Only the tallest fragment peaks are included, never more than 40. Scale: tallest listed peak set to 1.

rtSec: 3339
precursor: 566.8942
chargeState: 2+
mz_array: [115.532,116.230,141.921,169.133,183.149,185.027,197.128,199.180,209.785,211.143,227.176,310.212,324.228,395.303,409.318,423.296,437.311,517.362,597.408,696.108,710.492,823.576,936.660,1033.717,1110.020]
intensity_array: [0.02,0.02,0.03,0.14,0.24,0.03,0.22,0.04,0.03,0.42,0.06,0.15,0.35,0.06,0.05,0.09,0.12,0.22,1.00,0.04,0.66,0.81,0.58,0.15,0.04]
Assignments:
597.41  y5
823.58  y7
710.49  y6
936.66  y8
211.14  int PL
324.23  int PLI
183.15  int PL-CO
197.13  b2
517.36  y9^2+
310.21  b3
1033.72  y9
169.13  a2
437.31  int PLIL
423.30  b4
227.18  int LI
395.30  a4
199.18  int LI-CO
Plausible peptides:
1. VPLILPLIVR (99%)
Mass error: -0.4 ppm
Matched intensity: 95%
Bond coverage: 5 of 9
Protein match: Importin beta-like protein KAP120 (KAP120, Q02932)
Neutral mass: 1131.774 Da
Order not fixed by the main ion series: P6-R10

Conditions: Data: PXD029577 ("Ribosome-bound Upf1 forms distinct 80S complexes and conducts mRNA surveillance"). Organism(s): Saccharomyces cerevisiae. Recorded for this sample: method: Orbitrap Fusion Lumos, C-terminal FLAG tag dataset. The protease used was trypsin.